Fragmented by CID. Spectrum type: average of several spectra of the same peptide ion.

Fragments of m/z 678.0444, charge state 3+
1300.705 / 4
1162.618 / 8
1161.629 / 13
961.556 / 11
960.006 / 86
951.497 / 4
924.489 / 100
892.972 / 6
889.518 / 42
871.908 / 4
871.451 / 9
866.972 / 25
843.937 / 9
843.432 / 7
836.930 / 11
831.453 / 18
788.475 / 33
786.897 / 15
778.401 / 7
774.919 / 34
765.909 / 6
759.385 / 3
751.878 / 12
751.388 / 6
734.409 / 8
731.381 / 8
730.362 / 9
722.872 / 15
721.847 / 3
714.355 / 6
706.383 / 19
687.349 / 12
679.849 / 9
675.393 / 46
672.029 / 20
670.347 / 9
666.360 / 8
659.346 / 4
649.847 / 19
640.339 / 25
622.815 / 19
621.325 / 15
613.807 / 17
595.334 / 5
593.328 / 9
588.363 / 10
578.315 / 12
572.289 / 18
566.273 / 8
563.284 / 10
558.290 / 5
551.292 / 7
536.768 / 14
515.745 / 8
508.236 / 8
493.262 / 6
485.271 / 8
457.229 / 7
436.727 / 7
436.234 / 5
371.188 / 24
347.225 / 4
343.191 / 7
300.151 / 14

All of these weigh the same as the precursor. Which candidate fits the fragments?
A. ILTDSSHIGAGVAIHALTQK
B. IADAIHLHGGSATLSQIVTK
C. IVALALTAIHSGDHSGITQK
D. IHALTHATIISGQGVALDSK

Final answer: B, IADAIHLHGGSATLSQIVTK.

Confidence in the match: firm, 99%
Fragment matches: 924.489: y18++, 960.006: y19++, 675.393: y6, 889.518: y8, 774.919: y15++, 788.475: y7, 640.339: y19+++, 866.972: y17++, 371.188: b4, 672.029: parent-H2O+++, 622.815: b13++, 649.847: y13++, 706.383: y14++, 572.289: b12++, 831.453: y16++, 613.807: b13-H2O++, 786.897: b16++, 722.872: b15++, 621.325: b6, 300.151: b3, 536.768: b11++, 1161.629: y12, 578.315: y17+++, 588.363: y5, 563.284: b12-H2O++, 871.451: b8, 843.937: b17++ isotope, 593.328: a6, 670.347: b14-H2O++, 1162.618: y12 isotope, 734.409: b7, 843.432: b17++, 343.191: a4, 765.909: y15-H2O++, 892.972: b18++, 493.262: b10++, 436.234: b8++, 347.225: y3, 951.497: y19-NH3++